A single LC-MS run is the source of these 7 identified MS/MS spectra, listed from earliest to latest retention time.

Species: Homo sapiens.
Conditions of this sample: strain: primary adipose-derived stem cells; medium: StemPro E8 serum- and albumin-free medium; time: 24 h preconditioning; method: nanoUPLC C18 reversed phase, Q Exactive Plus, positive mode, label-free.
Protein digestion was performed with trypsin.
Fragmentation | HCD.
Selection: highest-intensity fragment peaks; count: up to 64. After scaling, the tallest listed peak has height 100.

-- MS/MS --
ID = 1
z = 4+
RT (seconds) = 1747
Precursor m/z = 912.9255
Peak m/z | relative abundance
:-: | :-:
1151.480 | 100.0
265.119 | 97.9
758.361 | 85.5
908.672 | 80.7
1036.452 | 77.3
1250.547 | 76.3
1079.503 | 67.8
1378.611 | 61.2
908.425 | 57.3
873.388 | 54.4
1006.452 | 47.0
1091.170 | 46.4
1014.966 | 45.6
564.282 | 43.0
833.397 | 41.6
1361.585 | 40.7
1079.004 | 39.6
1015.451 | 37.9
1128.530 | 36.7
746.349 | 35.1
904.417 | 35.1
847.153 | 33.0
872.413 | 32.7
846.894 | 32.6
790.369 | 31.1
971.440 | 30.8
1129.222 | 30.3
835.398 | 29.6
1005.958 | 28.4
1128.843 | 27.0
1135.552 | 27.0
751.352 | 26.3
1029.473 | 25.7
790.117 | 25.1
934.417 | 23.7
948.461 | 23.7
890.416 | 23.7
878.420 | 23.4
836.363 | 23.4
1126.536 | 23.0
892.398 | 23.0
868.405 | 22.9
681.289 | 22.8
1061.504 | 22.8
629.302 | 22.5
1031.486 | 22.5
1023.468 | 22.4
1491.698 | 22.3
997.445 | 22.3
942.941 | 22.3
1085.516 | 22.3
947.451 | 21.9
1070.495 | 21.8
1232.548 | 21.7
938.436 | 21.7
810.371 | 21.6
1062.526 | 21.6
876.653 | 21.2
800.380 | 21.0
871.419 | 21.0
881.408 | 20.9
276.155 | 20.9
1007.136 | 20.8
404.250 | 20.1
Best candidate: TYLNHC[Carbamidomethyl]ELHRDAC[Carbamidomethyl]LTGSKIQVDYDGHC[Carbamidomethyl]KEK via the M+1 peak (90%)
Elemental formula: C153H239N47O51S3; Calculated monoisotopic mass: 3646.6715 Da; Neutral mass: 3647.673 Da (M+1 peak)
Annotated peaks: 265.119 b2, 276.155 y2, 404.250 y3, 564.282 y4, 629.302 b5, 681.289 y11-NH3(2+), 746.349 y12(2+), 758.361 y6, 871.419 b22(3+), 873.388 y7, 892.398 b14(2+), 908.425 p-NH3(4+), 908.672 p-NH3(4+) M+1, 934.417 b15-NH3(2+), 942.941 b15(2+), 971.440 b16(2+), 1005.958 b17-H2O(2+), 1006.452 b17-NH3(2+), 1007.136 y25(3+), 1014.966 b17(2+), 1036.452 y8, 1070.495 b18-NH3(2+), 1079.004 b18(2+), 1079.503 b18(2+) M+1, 1126.536 b19-H2O(2+), 1128.530 y28(3+), 1135.552 b19(2+), 1151.480 y9, 1232.548 y10-H2O, 1250.547 y10, 1361.585 y11-NH3, 1378.611 y11, 1491.698 y12

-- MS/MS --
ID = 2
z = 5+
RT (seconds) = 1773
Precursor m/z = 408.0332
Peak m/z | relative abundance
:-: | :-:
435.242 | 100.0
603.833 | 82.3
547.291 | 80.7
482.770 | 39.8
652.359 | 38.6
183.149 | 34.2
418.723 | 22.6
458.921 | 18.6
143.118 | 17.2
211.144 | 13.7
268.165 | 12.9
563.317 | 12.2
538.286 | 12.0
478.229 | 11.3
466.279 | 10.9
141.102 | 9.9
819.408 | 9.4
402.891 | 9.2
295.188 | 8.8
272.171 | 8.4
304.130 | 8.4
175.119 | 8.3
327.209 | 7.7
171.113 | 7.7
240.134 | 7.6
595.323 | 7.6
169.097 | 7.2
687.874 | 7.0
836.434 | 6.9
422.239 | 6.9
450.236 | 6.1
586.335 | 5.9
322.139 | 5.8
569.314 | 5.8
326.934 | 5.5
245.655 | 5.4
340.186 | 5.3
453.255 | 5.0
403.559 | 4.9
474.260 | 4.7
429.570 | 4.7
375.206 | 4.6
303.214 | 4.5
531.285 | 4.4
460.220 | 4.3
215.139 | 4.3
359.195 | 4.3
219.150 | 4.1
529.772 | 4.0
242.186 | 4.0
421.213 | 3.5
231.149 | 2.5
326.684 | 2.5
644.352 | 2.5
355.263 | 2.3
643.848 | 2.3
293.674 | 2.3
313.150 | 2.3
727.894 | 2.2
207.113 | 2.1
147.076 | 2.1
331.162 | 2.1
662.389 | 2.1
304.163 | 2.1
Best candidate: IKSSFVAPLEKSYGTRPR (99%)
Elemental formula: C92H150N26O26; Calculated monoisotopic mass: 2035.1215 Da; Neutral mass: 2035.130 Da
Annotated peaks: 141.102 internal AP-CO, 143.118 internal VA-CO, 169.097 internal AP, 171.113 internal VA, 175.119 y1, 183.149 internal PL-CO, 211.144 internal PL, 242.186 b2, 268.165 internal VAP, 272.171 y2, 293.674 y5(2+), 304.130 internal SSF-H2O, 322.139 internal SSF, 340.186 internal PLE, 375.206 y6(2+), 402.891 y10(3+), 418.723 y7(2+), 435.242 y11(3+), 450.236 internal KSSF, 458.921 y12(3+), 474.260 y8-NH3(2+), 482.770 y8(2+), 538.286 y9-H2O(2+), 547.291 y9(2+), 563.317 b5, 569.314 y5-NH3, 595.323 y10-NH3(2+), 603.833 y10(2+), 643.848 y11-NH3(2+), 644.352 y11-NH3(2+) M+1, 652.359 y11(2+), 662.389 b6, 687.874 y12(2+), 819.408 y7-NH3, 836.434 y7

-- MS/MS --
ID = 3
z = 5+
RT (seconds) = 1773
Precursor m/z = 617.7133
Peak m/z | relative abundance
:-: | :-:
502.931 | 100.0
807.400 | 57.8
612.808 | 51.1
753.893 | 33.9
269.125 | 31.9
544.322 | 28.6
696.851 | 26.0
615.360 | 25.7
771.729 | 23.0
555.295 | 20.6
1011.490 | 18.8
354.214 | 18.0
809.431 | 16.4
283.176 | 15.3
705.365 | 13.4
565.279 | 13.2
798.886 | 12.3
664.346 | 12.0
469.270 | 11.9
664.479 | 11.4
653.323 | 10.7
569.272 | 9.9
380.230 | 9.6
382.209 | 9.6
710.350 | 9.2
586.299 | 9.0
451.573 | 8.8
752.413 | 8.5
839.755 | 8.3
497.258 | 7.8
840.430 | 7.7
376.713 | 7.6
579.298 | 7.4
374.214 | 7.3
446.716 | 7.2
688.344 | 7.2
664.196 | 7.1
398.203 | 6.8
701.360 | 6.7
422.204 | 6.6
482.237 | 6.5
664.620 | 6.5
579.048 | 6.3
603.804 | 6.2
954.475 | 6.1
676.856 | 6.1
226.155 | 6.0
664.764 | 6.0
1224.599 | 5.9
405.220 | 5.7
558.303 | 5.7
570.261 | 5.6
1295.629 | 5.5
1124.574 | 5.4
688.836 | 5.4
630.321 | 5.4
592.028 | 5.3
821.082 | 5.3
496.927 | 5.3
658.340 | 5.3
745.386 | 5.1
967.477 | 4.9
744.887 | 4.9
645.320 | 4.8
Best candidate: GEPGNIGFPGPKGPTGDPGKN[Deamidated]GDKGHAGLAGAR (90%)
Elemental formula: C132H206N42O44; Calculated monoisotopic mass: 3083.5173 Da; Neutral mass: 3083.530 Da
Annotated peaks: 226.155 internal PK, 269.125 internal PGN, 283.176 internal GPK, 374.214 y4, 376.713 y8(2+), 380.230 internal PGPK, 382.209 internal PGNI, 398.203 internal DPGK, 405.220 y9(2+), 451.573 y14(3+), 469.270 y10(2+), 502.931 y16(3+), 544.322 y6, 555.295 y12(2+), 586.299 internal PGNIGF, 603.804 y13-H2O(2+), 612.808 y13(2+), 615.360 y7, 645.320 y21(3+), 676.856 y14(2+), 696.851 y15-NH3(2+), 705.365 y15(2+), 744.887 y16-H2O(2+), 745.386 y16-NH3(2+), 752.413 y8, 753.893 y16(2+), 771.729 y25(3+), 809.431 y9, 839.755 y27(3+), 967.477 y21(2+), 1224.599 y13

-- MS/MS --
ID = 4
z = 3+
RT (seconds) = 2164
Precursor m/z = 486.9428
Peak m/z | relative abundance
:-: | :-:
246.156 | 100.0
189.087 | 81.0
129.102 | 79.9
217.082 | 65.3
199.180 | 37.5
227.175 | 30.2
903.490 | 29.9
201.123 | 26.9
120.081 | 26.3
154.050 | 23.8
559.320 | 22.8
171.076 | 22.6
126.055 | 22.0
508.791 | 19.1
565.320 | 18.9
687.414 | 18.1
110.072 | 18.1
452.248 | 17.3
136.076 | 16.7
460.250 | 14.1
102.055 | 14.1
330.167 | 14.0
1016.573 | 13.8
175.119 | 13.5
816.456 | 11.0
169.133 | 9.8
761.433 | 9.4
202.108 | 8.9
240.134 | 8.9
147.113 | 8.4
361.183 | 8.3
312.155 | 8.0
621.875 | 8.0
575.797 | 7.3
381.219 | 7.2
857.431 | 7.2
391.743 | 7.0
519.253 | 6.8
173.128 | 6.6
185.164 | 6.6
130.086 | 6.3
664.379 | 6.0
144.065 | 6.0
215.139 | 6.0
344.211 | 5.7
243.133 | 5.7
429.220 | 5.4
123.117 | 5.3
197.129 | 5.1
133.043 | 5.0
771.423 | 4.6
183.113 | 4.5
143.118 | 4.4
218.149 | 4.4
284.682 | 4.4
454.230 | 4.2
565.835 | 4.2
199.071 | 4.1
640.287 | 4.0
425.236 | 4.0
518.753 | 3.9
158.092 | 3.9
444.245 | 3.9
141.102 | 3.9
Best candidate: SELLLSEKVVDAR (99%)
Elemental formula: C63H111N17O22; Calculated monoisotopic mass: 1457.8090 Da; Neutral mass: 1457.807 Da
Annotated peaks: 102.055 imm. E, 158.092 y1-NH3, 173.128 internal LS-CO, 175.119 y1, 183.113 internal LS-H2O, 189.087 a2, 199.071 b2-H2O, 199.180 internal LL-CO, 201.123 internal LS, 215.139 internal EL-CO, 217.082 b2, 227.175 internal LL, 243.133 internal EL, 246.156 y2, 312.155 b3-H2O, 330.167 b3, 344.211 y6(2+), 361.183 y3, 425.236 b4-H2O, 444.245 internal SEKV, 452.248 y8(2+), 460.250 y4, 508.791 y9(2+), 559.320 y5, 621.875 y11(2+), 687.414 y6, 816.456 y7, 903.490 y8, 1016.573 y9

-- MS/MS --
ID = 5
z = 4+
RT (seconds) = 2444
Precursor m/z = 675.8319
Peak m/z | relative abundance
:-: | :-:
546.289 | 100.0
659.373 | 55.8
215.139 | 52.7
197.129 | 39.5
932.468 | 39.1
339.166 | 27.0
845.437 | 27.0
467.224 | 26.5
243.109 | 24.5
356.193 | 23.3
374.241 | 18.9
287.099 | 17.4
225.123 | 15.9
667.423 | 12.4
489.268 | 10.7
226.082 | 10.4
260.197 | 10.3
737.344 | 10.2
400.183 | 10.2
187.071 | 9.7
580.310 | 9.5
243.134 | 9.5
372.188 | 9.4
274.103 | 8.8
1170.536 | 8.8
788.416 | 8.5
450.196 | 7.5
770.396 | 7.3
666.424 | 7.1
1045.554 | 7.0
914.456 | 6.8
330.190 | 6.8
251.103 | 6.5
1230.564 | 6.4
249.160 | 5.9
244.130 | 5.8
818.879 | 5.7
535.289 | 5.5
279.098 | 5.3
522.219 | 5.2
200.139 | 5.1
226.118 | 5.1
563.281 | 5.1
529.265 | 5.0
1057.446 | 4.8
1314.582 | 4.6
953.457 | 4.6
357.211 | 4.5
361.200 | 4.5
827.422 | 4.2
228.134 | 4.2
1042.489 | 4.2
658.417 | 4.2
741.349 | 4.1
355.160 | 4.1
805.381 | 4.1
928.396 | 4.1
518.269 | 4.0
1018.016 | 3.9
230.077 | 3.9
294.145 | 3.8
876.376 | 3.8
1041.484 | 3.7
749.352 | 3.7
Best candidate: ELNQLEDKYDKDYLSGELGDNLK via the M+1 peak (90%)
Elemental formula: C117H183N29O44; Calculated monoisotopic mass: 2698.2974 Da; Neutral mass: 2699.298 Da (M+1 peak)
Annotated peaks: 187.071 internal GE, 200.139 internal LN-CO, 215.139 a2, 225.123 b2-H2O, 228.134 internal LN, 230.077 internal DN, 243.109 internal NQ, 243.134 b2, 244.130 internal DK, 251.103 internal YD-CO, 260.197 y2, 274.103 internal SGE, 279.098 internal YD, 287.099 internal GDN, 330.190 y6(2+), 339.166 b3-H2O, 356.193 internal LNQ, 357.211 y3-NH3, 374.241 y3, 400.183 internal LGDN, 467.224 b4-H2O, 489.268 y4, 522.219 internal DKYD, 529.265 y5-NH3, 535.289 internal KYDK, 546.289 y5, 580.310 b5-H2O, 659.373 y6, 737.344 b12-H2O(2+), 788.416 y7, 818.879 b13-H2O(2+), 827.422 y8-H2O, 845.437 y8, 914.456 y9-H2O, 932.468 y9, 953.457 b8-NH3, 1042.489 y18-H2O(2+), 1045.554 y10, 1230.564 b10-H2O

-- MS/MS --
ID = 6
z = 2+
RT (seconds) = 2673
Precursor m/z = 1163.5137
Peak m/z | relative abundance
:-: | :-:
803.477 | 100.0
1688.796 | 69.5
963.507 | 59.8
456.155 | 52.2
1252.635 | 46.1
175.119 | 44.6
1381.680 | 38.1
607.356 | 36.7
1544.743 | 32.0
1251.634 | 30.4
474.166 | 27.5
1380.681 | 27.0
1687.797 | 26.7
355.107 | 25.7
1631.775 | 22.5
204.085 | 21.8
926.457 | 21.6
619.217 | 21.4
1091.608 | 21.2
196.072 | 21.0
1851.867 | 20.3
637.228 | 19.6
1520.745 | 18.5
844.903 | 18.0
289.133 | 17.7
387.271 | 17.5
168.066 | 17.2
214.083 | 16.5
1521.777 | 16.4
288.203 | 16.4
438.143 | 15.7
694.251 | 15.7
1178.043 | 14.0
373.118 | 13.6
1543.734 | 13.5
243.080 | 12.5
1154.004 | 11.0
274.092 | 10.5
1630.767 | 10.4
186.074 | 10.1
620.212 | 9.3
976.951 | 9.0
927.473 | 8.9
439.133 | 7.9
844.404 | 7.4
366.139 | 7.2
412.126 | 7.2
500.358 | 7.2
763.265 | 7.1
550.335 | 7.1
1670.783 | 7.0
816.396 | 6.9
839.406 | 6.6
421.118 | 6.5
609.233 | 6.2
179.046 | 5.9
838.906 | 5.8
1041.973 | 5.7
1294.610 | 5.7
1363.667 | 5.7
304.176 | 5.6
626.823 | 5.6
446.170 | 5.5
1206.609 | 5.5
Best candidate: C[Carbamidomethyl]VN[Deamidated]TYGSYEC[Carbamidomethyl]KC[Carbamidomethyl]PVGYVLR (90%); else C[Carbamidomethyl]VNTYGSYEC[Carbamidomethyl]KC[Carbamidomethyl]PVGYVLR via the M+1 peak (5%)
Elemental formula: C100H152N26O32S3; Calculated monoisotopic mass: 2325.0228 Da; Neutral mass: 2325.013 Da
Annotated peaks (top candidate): 175.119 y1, 288.203 y2, 387.271 y3, 550.335 y4, 607.356 y5, 803.477 y7, 844.404 y14(2+), 963.507 y8, 1091.608 y9, 1251.634 y10, 1252.635 y10 M+1, 1380.681 y11, 1381.680 y11 M+1, 1543.734 y12, 1630.767 y13, 1687.797 y14

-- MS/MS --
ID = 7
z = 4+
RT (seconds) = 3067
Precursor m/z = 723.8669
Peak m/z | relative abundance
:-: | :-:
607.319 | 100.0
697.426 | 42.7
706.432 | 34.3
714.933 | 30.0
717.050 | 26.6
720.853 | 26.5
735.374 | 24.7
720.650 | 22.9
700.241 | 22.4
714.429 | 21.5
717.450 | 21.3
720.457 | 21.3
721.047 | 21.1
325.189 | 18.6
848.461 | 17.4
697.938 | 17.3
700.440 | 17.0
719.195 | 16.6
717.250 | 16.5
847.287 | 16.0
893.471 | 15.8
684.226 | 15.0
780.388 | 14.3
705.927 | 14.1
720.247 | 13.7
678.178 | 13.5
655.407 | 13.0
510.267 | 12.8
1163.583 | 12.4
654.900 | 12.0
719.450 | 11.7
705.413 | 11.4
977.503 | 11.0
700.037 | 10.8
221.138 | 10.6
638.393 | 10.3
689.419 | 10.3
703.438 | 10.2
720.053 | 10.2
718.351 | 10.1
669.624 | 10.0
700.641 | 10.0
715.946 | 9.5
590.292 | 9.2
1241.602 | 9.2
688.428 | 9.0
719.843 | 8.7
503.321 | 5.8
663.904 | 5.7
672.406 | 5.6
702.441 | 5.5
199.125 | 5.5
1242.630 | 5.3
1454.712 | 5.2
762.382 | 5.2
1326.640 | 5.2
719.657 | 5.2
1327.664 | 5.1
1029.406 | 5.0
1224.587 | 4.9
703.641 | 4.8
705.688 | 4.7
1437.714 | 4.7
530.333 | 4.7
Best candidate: KASYSGVSLFSNPVQYWEIQPSTFR via the M+1 peak (90%)
Elemental formula: C134H195N33O39; Calculated monoisotopic mass: 2890.4290 Da; Neutral mass: 2891.438 Da (M+1 peak)
Annotated peaks: 325.189 internal PVQ, 510.267 y4, 590.292 y5-NH3, 607.319 y5, 718.351 y6-NH3, 735.374 y6, 762.382 b8-H2O, 780.388 b8, 848.461 y7, 893.471 b9, 977.503 y8, 1163.583 y9, 1224.587 b12-NH3, 1241.602 b12, 1326.640 y10, 1454.712 y11